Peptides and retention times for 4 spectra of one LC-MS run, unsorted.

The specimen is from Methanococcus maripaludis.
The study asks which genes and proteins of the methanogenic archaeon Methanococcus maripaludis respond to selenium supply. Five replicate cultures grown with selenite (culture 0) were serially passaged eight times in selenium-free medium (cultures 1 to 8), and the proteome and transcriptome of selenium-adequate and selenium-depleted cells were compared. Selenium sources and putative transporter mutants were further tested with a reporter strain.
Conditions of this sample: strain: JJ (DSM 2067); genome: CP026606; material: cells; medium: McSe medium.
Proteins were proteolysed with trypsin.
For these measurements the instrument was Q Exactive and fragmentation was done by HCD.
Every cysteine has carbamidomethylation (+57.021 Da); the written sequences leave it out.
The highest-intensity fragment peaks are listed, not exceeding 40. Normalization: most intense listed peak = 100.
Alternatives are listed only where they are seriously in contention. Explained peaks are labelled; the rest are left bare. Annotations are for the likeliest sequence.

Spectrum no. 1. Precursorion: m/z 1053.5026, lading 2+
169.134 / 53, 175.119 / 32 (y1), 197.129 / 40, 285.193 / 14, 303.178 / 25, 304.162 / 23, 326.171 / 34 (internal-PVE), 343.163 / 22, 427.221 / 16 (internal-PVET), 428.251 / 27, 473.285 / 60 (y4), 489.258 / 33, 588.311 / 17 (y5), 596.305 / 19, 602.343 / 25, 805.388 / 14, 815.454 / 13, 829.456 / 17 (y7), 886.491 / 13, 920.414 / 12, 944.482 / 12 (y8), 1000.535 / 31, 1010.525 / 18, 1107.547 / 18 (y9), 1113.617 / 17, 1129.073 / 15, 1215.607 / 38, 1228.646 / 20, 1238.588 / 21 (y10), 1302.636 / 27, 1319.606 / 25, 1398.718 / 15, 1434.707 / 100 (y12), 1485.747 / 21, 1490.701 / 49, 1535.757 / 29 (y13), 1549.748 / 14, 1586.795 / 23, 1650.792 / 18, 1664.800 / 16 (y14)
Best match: GGMPVETPVMYDLQN[Deamidated]NAIR, 98%
Elution time: 79.2 minutes

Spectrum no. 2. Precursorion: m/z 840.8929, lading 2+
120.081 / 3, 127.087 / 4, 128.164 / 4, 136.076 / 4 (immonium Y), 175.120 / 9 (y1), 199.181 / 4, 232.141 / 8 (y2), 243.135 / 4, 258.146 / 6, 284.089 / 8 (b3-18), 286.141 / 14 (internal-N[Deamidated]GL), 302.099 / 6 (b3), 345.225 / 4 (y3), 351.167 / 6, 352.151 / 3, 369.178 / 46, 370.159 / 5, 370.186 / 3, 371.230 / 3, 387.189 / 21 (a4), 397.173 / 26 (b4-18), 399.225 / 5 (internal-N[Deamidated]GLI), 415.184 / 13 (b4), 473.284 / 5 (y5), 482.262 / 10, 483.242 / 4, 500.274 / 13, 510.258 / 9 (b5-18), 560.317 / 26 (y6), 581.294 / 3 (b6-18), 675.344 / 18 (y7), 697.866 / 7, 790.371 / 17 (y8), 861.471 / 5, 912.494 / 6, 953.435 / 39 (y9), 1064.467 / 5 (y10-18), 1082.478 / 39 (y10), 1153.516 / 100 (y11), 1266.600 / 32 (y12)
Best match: EN[Deamidated]GLIAEYDDSGAIGR, 95%
Elution time: 63.3 minutes

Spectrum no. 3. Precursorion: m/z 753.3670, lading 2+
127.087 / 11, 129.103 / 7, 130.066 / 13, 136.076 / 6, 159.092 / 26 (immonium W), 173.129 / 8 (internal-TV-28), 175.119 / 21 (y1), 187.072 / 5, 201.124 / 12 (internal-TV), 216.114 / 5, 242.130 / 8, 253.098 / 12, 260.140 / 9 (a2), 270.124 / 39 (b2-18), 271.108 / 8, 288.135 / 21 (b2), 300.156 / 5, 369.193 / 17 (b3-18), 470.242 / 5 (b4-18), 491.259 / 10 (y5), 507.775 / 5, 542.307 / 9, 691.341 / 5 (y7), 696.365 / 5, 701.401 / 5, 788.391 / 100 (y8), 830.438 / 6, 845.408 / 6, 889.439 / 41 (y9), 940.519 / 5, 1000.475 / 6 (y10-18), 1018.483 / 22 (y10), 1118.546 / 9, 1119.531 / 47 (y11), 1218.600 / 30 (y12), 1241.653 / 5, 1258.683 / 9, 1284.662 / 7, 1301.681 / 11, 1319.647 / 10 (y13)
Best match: WTVTQ[Deamidated]TPAESTAGR, 99%
Elution time: 45.9 minutes

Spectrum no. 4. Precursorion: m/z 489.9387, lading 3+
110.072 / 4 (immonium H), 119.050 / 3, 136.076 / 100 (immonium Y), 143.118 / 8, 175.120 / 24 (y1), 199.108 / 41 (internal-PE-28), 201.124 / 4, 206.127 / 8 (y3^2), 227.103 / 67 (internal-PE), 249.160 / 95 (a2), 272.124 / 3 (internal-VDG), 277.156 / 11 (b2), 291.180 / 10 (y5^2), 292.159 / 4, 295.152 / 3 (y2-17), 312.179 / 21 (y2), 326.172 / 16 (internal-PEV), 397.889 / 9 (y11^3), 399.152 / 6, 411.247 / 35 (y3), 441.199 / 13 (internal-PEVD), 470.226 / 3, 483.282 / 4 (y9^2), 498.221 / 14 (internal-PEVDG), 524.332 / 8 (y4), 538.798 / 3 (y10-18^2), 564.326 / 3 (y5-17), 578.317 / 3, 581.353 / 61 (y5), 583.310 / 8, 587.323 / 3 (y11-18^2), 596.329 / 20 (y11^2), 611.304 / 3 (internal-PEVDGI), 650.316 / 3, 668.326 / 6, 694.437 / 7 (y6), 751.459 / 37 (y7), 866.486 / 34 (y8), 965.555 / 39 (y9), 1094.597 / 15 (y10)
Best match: YIPEVDGIGIVHR, 99%
Elution time: 64.7 minutes